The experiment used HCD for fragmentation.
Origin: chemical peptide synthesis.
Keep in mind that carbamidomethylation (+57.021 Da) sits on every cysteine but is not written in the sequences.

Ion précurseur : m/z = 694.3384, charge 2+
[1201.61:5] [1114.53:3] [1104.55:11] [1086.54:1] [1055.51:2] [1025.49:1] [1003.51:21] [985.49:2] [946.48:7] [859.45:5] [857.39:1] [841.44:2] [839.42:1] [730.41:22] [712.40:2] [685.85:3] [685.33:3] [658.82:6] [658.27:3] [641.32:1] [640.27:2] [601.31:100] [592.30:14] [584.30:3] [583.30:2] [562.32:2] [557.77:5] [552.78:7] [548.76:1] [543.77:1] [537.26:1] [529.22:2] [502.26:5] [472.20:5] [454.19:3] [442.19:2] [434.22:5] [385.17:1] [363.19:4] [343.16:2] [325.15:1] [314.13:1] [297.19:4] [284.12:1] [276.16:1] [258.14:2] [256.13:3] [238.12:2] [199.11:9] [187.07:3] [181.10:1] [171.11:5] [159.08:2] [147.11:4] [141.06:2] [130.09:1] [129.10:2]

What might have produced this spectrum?
ADPTGSEPAKASEK
Match confidence: 0.99

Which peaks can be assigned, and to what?
129.10 y1-H2O, 130.09 y1-NH3, 147.11 y1, 159.08 a2, 171.11 int(PT-CO), 181.10 int(PT-H2O), 187.07 b2, 199.11 int(PT), 256.13 a3, 258.14 y2-H2O, 276.16 y2, 284.12 b3, 297.19 int(PAK), 314.13 int(DPT), 343.16 int(PTGS), 363.19 y3, 385.17 b4, 434.22 y4, 442.19 b5, 472.20 int(PTGSE), 502.26 y10 2+, 529.22 b6, 543.77 y11-H2O 2+, 552.78 y11 2+, 562.32 y5, 584.30 int(PAKASE), 592.30 y12-H2O 2+, 601.31 y12 2+, 658.27 b7, 658.82 y13 2+, 685.33 precursor-H2O 2+, 712.40 y7-H2O, 730.41 y7, 841.44 y8-H2O, 859.45 y8, 946.48 y9, 985.49 y10-H2O, 1003.51 y10, 1025.49 b11, 1086.54 y11-H2O, 1104.55 y11, 1201.61 y12

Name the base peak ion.
m/z 601.31 is due to y12 2+, that is, the last 12 residues (PTGSEPAKASEK), charge 2+.

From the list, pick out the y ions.
y1, y2, y3, y4, y5, y7, y8, y9, y10, y11, y12 and y13.